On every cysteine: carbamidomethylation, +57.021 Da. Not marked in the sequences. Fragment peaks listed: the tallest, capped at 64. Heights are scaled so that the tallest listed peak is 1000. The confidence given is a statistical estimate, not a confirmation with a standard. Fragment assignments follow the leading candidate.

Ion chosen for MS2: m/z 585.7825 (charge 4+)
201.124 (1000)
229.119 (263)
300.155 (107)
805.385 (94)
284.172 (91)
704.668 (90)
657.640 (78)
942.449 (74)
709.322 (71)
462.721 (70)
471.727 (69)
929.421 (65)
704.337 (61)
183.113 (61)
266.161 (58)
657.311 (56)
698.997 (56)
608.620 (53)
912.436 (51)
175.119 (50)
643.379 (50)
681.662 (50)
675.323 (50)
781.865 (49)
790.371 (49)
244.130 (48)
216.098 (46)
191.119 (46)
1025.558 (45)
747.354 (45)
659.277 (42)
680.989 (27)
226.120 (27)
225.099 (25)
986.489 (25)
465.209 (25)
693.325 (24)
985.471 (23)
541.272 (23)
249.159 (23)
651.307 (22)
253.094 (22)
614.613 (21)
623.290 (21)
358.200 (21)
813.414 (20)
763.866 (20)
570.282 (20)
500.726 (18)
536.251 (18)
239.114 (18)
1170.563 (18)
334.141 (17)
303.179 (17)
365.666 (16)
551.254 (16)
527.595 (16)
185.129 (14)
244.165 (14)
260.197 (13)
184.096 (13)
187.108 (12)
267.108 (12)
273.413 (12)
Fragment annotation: 185.13 (int LA) | 201.12 (a2) | 225.10 (int SH) | 229.12 (b2) | 239.11 (int HT) | 244.13 (int DK) | 253.09 (int HD) | 266.16 (y2-H2O) | 267.11 (int EH) | 284.17 (y2) | 300.16 (b3) | 334.14 (int AFD) | 462.72 (y7-H2O 2+) | 471.73 (y7 2+) | 541.27 (y4) | 657.31 (y16 3+) | 657.64 (y16 3+ isotope) | 680.99 (y17 3+) | 704.34 (y5) | 704.67 (y18 3+) | 790.37 (y13 2+) | 805.39 (y6) | 942.45 (y7) | 985.47 (b9) | 1170.56 (precursor 2+)
Interpretation: DLAAFDKSHDQAVHTYQEHK (high)
Elemental formula: C102H150N30O34
Calculated mass: 2339.0931 Da
Share of listed intensity explained: 66%

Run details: Biological source: Mus musculus. enzyme=trypsin. The instrument was Q Exactive.